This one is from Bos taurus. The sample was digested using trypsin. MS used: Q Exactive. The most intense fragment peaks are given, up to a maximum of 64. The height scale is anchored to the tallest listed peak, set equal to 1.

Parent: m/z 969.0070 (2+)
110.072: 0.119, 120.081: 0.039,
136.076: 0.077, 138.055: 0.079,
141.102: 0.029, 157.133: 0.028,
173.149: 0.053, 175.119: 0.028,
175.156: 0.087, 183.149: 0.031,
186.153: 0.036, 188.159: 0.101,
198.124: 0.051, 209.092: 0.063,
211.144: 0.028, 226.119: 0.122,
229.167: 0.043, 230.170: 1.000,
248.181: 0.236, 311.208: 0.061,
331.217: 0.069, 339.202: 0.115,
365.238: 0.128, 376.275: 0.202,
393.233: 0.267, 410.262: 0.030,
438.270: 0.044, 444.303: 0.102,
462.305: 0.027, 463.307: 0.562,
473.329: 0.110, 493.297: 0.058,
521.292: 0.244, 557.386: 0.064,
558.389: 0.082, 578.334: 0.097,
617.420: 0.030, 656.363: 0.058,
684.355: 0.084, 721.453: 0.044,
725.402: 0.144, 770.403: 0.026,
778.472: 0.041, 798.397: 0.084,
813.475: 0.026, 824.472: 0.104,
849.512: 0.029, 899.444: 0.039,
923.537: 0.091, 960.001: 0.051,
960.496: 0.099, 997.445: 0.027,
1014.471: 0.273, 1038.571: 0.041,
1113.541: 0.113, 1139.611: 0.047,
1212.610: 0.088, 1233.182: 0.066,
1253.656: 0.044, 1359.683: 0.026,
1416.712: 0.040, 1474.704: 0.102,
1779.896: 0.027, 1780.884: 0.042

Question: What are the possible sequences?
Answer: [TMT6plex]-YQYNTDVVFDSK[TMT6plex]
Match confidence: 0.99
Next best: none close

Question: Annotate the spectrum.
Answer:
376.275  y1
463.307  y2
578.334  y3
725.402  y4
824.472  y5
923.537  y6
1038.571  y7
1139.611  y8
1253.656  y9
1416.712  y10
393.233  b1
521.292  b2
684.355  b3
798.397  b4
899.444  b5
1014.471  b6
1113.541  b7
1212.610  b8
1359.683  b9
1474.704  b10
997.445  b6-NH3
365.238  a1
493.297  a2
656.363  a3
770.403  a4
960.001  parent-H2O 2+
960.496  parent-NH3 2+
120.081  imm(F)
136.076  imm(Y)
230.170  intact tag